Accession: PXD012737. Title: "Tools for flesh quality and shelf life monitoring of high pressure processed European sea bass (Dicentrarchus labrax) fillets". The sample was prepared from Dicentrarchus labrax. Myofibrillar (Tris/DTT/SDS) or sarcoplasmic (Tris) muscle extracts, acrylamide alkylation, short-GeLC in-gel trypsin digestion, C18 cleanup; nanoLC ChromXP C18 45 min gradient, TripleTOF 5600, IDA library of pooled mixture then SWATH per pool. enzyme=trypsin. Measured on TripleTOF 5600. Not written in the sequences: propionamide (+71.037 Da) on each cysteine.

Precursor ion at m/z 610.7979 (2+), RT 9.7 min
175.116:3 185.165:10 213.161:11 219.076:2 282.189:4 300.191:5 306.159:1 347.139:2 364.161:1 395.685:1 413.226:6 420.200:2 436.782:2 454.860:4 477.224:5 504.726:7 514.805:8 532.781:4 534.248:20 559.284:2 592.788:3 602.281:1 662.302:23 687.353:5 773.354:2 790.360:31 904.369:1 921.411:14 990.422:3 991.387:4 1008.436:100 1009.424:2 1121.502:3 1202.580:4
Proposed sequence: VISMQQGGNMR
Assignment confidence: very strong, 99%
Molecular formula: C48H85N17O16S2 | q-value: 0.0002 | Protein: creatine kinase (ckma, A0A8C4GJ74) | Stretches of unproven order: none
Peak identities:
175.116 3 y1
185.165 10 a2
213.161 11 b2
219.076 2 ?
282.189 4 ?
300.191 5 b3
306.159 1 y2
347.139 2 internal-SMQ
364.161 1 ?
395.685 1 y7 2+
413.226 6 b4-H2O
420.200 2 y3
436.782 2 ?
454.860 4 ?
477.224 5 y4
504.726 7 y9 2+
514.805 8 ?
532.781 4 ?
534.248 20 y5
559.284 2 b5
592.788 3 ?
602.281 1 precursor-NH3 2+
662.302 23 y6
687.353 5 b6
773.354 2 ?
790.360 31 y7
904.369 1 y8-NH3
921.411 14 y8
990.422 3 y9-H2O
991.387 4 ?
1008.436 100 y9
1009.424 2 ?
1121.502 3 y10
1202.580 4 ?